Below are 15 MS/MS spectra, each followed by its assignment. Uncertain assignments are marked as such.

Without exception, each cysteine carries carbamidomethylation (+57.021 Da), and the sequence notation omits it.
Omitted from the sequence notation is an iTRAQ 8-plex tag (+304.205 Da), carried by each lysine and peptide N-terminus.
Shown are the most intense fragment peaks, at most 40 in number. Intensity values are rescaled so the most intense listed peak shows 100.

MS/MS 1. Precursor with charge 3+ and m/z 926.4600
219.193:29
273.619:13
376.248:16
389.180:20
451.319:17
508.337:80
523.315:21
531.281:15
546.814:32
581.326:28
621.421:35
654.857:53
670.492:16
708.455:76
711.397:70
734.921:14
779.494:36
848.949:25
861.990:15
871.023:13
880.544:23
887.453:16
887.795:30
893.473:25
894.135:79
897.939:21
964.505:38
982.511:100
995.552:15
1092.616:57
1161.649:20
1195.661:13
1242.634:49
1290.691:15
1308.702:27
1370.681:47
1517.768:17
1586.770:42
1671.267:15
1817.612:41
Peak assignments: 451.319 = y1; 508.337 = y2; 621.421 = y3; 708.455 = y4; 779.494 = y5; 880.544 = y6; 995.552 = y7; 1092.616 = y8; 546.814 = y8²⁺; 897.939 = y13²⁺; 376.248 = b1; 523.315 = b2; 711.397 = b4; 982.511 = b7; 1242.634 = b9; 1370.681 = b10; 1517.768 = b11; 1161.649 = y9-H3PO4; 581.326 = y9-H3PO4²⁺; 1308.702 = y10-H3PO4; 654.857 = y10-H3PO4²⁺; 848.949 = y13-H3PO4²⁺; 964.505 = b7-H2O; 1586.770 = b12-H3PO4; 893.473 = precursor-H3PO4³⁺; 389.180 = int. PYQ
Peptide candidates:
1. AFSTPSSPYQFS[+79.9663]PDTASLGK isolated at M+1 | 0.99
Chemical formula: C108[13C]14H187N28[15N]2O41P | Matched intensity: 75% | Cleavages seen: 15 of 19 | Order not fixed by the main ion series: S3-T4, P5-S7, P8-Y9

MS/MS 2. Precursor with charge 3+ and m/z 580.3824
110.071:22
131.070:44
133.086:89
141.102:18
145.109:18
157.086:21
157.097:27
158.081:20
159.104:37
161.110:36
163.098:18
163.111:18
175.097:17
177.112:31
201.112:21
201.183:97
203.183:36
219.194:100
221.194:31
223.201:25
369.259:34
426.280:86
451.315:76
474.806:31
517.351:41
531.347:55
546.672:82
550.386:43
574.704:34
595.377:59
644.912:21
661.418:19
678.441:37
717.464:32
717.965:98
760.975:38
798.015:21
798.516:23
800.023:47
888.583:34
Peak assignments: 451.315 = y1; 550.386 = y2; 678.441 = y3; 888.583 = y5; 369.259 = b1²⁺; 426.280 = b2²⁺; 474.806 = b3²⁺; 531.347 = b4²⁺; 595.377 = b5²⁺; 644.912 = b6²⁺; 661.418 = y3-NH3; 574.704 = precursor-NH3³⁺
Peptide candidates:
1. KNPLQVK | 0.99
Chemical formula: C58[13C]21H139N20[15N]3O19 | Matched intensity: 32% | Cleavages seen: 6 of 6 | Order not fixed by the main ion series: none

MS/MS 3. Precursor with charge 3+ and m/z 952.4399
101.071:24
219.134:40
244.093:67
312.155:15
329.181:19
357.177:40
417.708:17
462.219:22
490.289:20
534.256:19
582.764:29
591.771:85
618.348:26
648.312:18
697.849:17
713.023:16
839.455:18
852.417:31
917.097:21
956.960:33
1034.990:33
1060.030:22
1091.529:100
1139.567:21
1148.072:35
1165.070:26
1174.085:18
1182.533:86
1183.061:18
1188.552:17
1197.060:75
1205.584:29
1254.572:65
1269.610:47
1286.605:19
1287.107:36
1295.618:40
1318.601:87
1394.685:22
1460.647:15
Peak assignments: none made
Peptide candidates: no confident match

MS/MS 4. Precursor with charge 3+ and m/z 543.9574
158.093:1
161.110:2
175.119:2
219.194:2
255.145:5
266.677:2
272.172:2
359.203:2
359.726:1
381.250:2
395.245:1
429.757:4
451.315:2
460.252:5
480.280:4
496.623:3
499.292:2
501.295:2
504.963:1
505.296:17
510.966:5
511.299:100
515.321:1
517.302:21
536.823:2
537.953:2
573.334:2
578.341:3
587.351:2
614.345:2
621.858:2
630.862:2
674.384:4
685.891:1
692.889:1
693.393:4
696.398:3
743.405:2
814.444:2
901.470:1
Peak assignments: 175.119 = y1; 272.172 = y2; 359.203 = y3; 460.252 = y4; 573.334 = y5; 674.384 = y6; 266.677 = b2²⁺; 359.726 = b4²⁺; 395.245 = b5²⁺; 158.093 = y1-NH3; 255.145 = y2-NH3; 743.405 = y7-H3PO4; 814.444 = y8-H3PO4; 901.470 = y9-H3PO4; 515.321 = b2-NH3; 429.757 = b6-H3PO4²⁺; 480.280 = b7-H3PO4²⁺; 536.823 = b8-H3PO4²⁺; 587.351 = b9-H3PO4²⁺; 630.862 = b10-H3PO4²⁺; 511.299 = precursor-H3PO4³⁺; 537.953 = precursor-H2O³⁺
Peptide candidates:
1. ARVSAS[+79.9663]TLTSPR | 0.98
Chemical formula: C58[13C]7H117N21[15N]O24P | Matched intensity: 67% | Cleavages seen: 9 of 11 | Order not fixed by the main ion series: A1-R2, V3-S4

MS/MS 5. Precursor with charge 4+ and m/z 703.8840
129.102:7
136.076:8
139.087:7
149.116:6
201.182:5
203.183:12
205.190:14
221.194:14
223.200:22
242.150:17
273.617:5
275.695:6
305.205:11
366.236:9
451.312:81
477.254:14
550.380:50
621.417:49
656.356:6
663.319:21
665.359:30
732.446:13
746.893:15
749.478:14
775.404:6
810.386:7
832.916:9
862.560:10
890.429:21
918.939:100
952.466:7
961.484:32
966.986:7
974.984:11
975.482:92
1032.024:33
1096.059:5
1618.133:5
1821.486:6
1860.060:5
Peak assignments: 451.312 = y1; 550.380 = y2; 275.695 = y2²⁺; 621.417 = y3; 749.478 = y4; 862.560 = y5; 477.254 = b2; 663.319 = b4; 810.386 = b5; 665.359 = b7²⁺; 746.893 = b8²⁺; 775.404 = b9²⁺; 832.916 = b10²⁺; 890.429 = b11²⁺; 918.939 = b12²⁺; 975.482 = b13²⁺; 1032.024 = b14²⁺; 1096.059 = b15²⁺; 732.446 = y4-NH3; 656.356 = b7-H2O²⁺; 242.150 = int. LQ; 136.076 = immonium Y; 305.205 = intact tag
Peptide candidates:
1. GDADFSKYGDDGILQAVK isolated at M+1 | 0.99
Chemical formula: C104[13C]21H199N30[15N]3O39 | Matched intensity: 78% | Cleavages seen: 14 of 17 | Order not fixed by the main ion series: G1-D2, A3-D4, S6-K7

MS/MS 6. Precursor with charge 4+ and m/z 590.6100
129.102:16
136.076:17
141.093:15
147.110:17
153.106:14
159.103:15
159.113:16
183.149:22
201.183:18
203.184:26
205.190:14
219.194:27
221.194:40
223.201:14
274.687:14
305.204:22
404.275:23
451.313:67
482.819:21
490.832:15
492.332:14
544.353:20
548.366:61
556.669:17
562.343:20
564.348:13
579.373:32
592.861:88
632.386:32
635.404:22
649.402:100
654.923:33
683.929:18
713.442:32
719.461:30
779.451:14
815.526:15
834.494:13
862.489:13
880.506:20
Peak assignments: 451.313 = y1; 579.373 = y2; 683.929 = y6²⁺; 404.275 = b1; 632.386 = b3; 779.451 = b4; 880.506 = b5; 713.442 = b7²⁺; 834.494 = b9²⁺; 562.343 = y2-NH3; 862.489 = b5-H2O; 305.204 = intact tag
Peptide candidates:
1. VIDFTIKNQLQK | 0.99
Chemical formula: C87[13C]21H183N26[15N]3O28 | Matched intensity: 29% | Cleavages seen: 9 of 11 | Order not fixed by the main ion series: I2-D3, N8-Q9

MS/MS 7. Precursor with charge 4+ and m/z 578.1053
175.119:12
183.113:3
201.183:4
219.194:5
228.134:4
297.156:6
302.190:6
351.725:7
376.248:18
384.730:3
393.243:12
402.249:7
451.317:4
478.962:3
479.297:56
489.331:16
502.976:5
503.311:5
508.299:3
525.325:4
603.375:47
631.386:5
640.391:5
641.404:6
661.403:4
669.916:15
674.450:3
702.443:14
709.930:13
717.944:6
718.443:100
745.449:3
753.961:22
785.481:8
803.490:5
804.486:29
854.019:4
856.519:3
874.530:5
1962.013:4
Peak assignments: 175.119 = y1; 525.325 = y4; 641.404 = y9²⁺; 669.916 = y10²⁺; 718.443 = y11²⁺; 479.297 = y11³⁺; 753.961 = y12²⁺; 502.976 = y12³⁺; 804.486 = y13²⁺; 854.019 = y14²⁺; 376.248 = b1; 489.331 = b2; 603.375 = b3; 702.443 = b4; 803.490 = b5; 874.530 = b6; 508.299 = y4-NH3; 661.403 = y10-NH3²⁺; 709.930 = y11-NH3²⁺; 745.449 = y12-NH3²⁺; 785.481 = b5-H2O; 856.519 = b6-H2O; 674.450 = a4; 228.134 = int. IN; 503.311 = y12³⁺ 13C
Peptide candidates:
1. AINVTAPGGGPIKPPRR | 0.99
Chemical formula: C89[13C]14H177N31[15N]2O26 | Matched intensity: 84% | Cleavages seen: 10 of 16 | Order not fixed by the main ion series: G9-K13, P14-R16

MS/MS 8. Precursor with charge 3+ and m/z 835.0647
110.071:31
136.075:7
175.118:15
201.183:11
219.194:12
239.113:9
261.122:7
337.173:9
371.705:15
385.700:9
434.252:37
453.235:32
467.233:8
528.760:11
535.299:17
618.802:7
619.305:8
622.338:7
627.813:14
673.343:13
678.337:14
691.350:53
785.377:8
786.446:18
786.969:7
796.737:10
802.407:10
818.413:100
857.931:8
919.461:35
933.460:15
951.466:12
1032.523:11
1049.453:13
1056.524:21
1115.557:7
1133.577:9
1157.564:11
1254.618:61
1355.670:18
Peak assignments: 175.118 = y1; 818.413 = y7; 919.461 = y8; 1056.524 = y9; 528.760 = y9²⁺; 1157.564 = y10; 1254.618 = y11; 627.813 = y11²⁺; 1355.670 = y12; 678.337 = y12²⁺; 857.931 = y15²⁺; 434.252 = b1; 535.299 = b2; 622.338 = b3; 1049.453 = b6; 618.802 = y11-H2O²⁺; 619.305 = y11-NH3²⁺; 691.350 = b4-H3PO4; 951.466 = b6-H3PO4; 802.407 = precursor-H3PO4³⁺; 239.113 = int. TH; 261.122 = int. PY; 110.071 = immonium H; 136.075 = immonium Y
Peptide candidates:
1. ETSS[+79.9663]PYVTPTHTPQSSPFR | 0.95
Chemical formula: C100[13C]7H164N28[15N]O38P | Matched intensity: 73% | Cleavages seen: 12 of 18 | Order not fixed by the main ion series: P5-Y6, P13-F18

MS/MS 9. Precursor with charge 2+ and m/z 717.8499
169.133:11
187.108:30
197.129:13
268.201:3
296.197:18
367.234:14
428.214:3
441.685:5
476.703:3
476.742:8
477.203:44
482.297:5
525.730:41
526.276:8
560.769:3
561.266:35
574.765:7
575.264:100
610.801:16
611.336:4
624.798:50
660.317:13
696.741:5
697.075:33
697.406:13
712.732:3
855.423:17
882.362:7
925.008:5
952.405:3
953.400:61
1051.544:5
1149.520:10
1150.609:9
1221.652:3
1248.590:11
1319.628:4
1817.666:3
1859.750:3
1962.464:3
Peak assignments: 187.108 = y2; 482.297 = y5; 882.362 = b5; 441.685 = b5²⁺; 953.400 = b6; 477.203 = b6²⁺; 525.730 = b7²⁺; 1149.520 = b8; 575.264 = b8²⁺; 1248.590 = b9; 624.798 = b9²⁺; 1319.628 = b10; 660.317 = b10²⁺; 367.234 = y4-H2O; 855.423 = b6-H3PO4; 428.214 = b6-H3PO4²⁺; 476.742 = b7-H3PO4²⁺; 1051.544 = b8-H3PO4; 526.276 = b8-H3PO4²⁺; 1150.609 = b9-H3PO4; 1221.652 = b10-H3PO4; 169.133 = int. PV-CO; 197.129 = int. PV; 296.197 = int. PVV
Peptide candidates:
1. SHS[+79.9663]DAAPVVAP | 0.85
2. S[+79.9663]HSDAAPVVAP | 0.15
These differ only in where the modification sits.
Chemical formula: C52[13C]7H96N16[15N]O22P | Matched intensity: 77% | Cleavages seen: 6 of 10 | Order not fixed by the main ion series: S1-A5

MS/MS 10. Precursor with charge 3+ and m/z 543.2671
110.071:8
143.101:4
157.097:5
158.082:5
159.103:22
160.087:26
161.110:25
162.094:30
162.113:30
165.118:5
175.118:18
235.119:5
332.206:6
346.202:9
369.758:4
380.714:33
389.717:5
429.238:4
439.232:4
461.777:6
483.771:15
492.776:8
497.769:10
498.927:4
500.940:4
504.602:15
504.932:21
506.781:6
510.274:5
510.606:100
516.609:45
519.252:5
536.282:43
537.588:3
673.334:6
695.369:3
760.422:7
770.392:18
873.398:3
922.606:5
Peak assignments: 175.118 = y1; 439.232 = y3; 536.282 = y4; 673.334 = y5; 770.392 = y6; 346.202 = b3²⁺; 519.252 = y4-NH3; 760.422 = b4-H3PO4; 380.714 = b4-H3PO4²⁺; 429.238 = b5-H3PO4²⁺; 497.769 = b6-H3PO4²⁺; 510.606 = precursor-H3PO4³⁺; 537.588 = precursor-NH3³⁺; 235.119 = int. PH; 110.071 = immonium H
Peptide candidates:
1. RTES[+79.9663]PHPYTR | 0.98
Chemical formula: C60[13C]7H107N21[15N]O23P | Matched intensity: 47% | Cleavages seen: 6 of 9 | Order not fixed by the main ion series: R1-E3, Y8-T9

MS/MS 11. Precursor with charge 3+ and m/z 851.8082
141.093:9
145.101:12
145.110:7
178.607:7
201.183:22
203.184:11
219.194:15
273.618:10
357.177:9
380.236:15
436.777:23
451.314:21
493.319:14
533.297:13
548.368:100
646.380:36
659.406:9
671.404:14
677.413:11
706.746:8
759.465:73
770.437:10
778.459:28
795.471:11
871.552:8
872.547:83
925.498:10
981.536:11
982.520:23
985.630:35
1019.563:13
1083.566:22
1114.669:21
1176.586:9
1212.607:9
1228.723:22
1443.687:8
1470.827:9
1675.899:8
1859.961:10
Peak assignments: 451.314 = y1; 548.368 = y2; 677.413 = y3; 778.459 = y4; 925.498 = y5; 982.520 = y6; 1083.566 = y7; 1212.607 = y8; 533.297 = b2; 646.380 = b3; 759.465 = b4; 872.547 = b5; 985.630 = b6; 1114.669 = b7; 1228.723 = b8; 1470.827 = b10; 659.406 = y3-H2O; 1019.563 = y7-CH4SO; 1859.961 = b14-NH3; 357.177 = int. IEN
Peptide candidates:
1. NNILIIENLETGM[+15.9949]TEPK | 0.99
Chemical formula: C97[13C]14H189N27[15N]2O36S | Matched intensity: 71% | Cleavages seen: 15 of 16 | Order not fixed by the main ion series: N1-N2

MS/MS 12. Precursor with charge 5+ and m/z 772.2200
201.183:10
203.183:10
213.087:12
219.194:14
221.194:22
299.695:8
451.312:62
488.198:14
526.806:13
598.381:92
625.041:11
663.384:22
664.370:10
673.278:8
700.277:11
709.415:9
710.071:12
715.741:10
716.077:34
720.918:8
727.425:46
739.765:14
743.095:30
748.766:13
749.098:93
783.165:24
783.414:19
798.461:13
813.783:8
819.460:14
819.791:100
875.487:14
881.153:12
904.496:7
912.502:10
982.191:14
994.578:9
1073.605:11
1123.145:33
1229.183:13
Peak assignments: 451.312 = y1; 598.381 = y2; 299.695 = y2²⁺; 727.425 = y3; 798.461 = y4; 912.502 = y5; 526.806 = b4²⁺; 664.370 = b6²⁺; 720.918 = b7²⁺; 625.041 = b8³⁺; 994.578 = b9²⁺; 663.384 = b9³⁺; 1073.605 = b11²⁺; 716.077 = b11³⁺; 1123.145 = b12²⁺; 749.098 = b12³⁺; 1229.183 = b14²⁺; 819.791 = b14³⁺; 881.153 = b16³⁺; 982.191 = b19³⁺; 709.415 = y3-H2O; 213.087 = int. PD; 488.198 = int. PSSTD
Peptide candidates:
1. KAEDQFLKDGTVPDPSSTDNAEFK isolated at M+1 | 0.98
Chemical formula: C142[13C]28H271N41[15N]4O55 | Matched intensity: 73% | Cleavages seen: 14 of 23 | Order not fixed by the main ion series: K1-D4, Q5-F6, G10-T11, P13-D14, P15-S16, S17-D19

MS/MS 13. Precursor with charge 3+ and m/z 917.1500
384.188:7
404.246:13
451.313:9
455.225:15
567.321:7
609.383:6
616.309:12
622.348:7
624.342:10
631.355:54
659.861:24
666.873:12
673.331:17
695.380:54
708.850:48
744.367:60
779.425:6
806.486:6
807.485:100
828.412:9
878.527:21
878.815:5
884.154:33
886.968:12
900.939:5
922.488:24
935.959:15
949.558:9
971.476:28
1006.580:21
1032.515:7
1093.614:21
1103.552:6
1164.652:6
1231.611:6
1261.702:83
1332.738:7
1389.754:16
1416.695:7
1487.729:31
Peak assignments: none made
Peptide candidates: not identified

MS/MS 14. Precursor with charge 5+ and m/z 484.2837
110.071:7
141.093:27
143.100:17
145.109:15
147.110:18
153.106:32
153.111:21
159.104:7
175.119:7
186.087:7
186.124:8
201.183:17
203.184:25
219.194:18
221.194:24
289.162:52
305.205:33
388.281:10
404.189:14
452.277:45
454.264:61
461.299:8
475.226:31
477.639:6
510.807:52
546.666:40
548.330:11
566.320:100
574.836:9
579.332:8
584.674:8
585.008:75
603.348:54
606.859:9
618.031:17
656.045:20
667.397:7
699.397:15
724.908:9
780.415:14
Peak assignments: 175.119 = y1; 289.162 = y3; 404.189 = y4; 475.226 = y5; 454.264 = y6²⁺; 510.807 = y7²⁺; 574.836 = y8²⁺; 603.348 = y9²⁺; 546.666 = y10³⁺; 585.008 = y11³⁺; 618.031 = y12³⁺; 656.045 = y13³⁺; 452.277 = b1; 566.320 = b2; 780.415 = b4; 606.859 = b5²⁺; 699.397 = b7²⁺; 186.087 = int. GQ; 548.330 = int. DK
Peptide candidates:
1. FNVDKGQIKADGGR | 0.99
Chemical formula: C85[13C]21H177N30[15N]3O30 | Matched intensity: 66% | Cleavages seen: 12 of 13 | Order not fixed by the main ion series: none

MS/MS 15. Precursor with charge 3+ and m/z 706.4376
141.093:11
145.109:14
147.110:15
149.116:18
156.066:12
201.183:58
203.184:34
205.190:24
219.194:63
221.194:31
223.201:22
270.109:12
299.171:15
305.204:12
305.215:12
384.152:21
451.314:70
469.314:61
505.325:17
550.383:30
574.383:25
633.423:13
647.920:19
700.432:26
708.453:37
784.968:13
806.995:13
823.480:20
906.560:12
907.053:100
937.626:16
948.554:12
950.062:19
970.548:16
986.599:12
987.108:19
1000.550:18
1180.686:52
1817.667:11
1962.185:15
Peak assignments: 451.314 = y1; 550.383 = y2; 708.453 = y4; 823.480 = y5; 970.548 = y6; 1180.686 = y8; 806.995 = y9²⁺; 505.325 = b2; 937.626 = b3; 469.314 = b3²⁺; 574.383 = b5²⁺; 647.920 = b6²⁺; 633.423 = y3-H2O; 700.432 = precursor-H2O³⁺; 305.215 = intact tag
Peptide candidates:
1. TVKPLFDGTVK | 0.99
Chemical formula: C77[13C]21H165N22[15N]3O25 | Matched intensity: 42% | Cleavages seen: 7 of 10 | Order not fixed by the main ion series: T1-V2, P4-L5, G8-T9

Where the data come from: Species sampled: Phaeodactylum tricornutum. Data were collected on LTQ Orbitrap Velos.